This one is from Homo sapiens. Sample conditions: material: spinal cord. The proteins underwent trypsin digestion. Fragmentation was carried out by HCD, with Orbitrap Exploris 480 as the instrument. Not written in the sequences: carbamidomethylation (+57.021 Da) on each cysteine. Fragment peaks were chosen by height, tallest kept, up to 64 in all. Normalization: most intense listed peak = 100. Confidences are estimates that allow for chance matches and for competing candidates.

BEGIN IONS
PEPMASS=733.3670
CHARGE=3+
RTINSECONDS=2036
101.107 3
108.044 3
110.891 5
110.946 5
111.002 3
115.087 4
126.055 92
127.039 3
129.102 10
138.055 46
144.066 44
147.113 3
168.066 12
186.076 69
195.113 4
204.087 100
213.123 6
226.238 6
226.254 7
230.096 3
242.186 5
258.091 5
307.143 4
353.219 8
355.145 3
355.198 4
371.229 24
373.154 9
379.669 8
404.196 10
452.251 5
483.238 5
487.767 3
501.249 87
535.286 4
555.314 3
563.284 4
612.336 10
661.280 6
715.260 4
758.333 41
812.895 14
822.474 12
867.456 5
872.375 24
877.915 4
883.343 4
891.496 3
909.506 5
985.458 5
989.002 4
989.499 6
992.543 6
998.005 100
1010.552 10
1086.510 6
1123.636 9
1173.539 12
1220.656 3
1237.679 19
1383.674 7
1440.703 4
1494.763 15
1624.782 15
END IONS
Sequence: KLEPSGPISTINPCPPCK and O-linked sugar of composition HexNAc1 (+203.079 Da), position not fixed by the fragments, 90%
Fragment assignments:
- a(1), 101.107
- y(1)-H2O, 129.102
- HexNAc fragment, 138.055
- HexNAc fragment, 144.066
- y(1), 147.113
- HexNAc-2H2O, 168.066
- HexNAc-H2O, 186.076
- int PP, 195.113
- HexNAc, 204.087
- int PC-CO, 230.096
- b(2), 242.186
- int PC, 258.091
- y(2), 307.143
- b(3)-H2O, 353.219
- int PCP, 355.145
- b(7)++, 355.198
- b(3), 371.229
- y(6)++, 379.669
- y(3), 404.196
- int PSGPI, 452.251
- y(4)-H2O, 483.238
- y(4), 501.249
- b(5), 555.314
- b(6), 612.336
- y(5), 661.280
- y(6), 758.333
- y(15)++, 812.895
- b(8), 822.474
- y(7), 872.375
- b(9)-H2O, 891.496
- b(9), 909.506
- y(8), 985.458
- b(10)-H2O, 992.543
- Y0++, 998.005
- b(10), 1010.552
- y(9), 1086.510
- b(11), 1123.636
- y(10), 1173.539
- b(12)-NH3, 1220.656
- b(12), 1237.679
- y(12), 1383.674
- y(13), 1440.703
- b(14), 1494.763
- y(15), 1624.782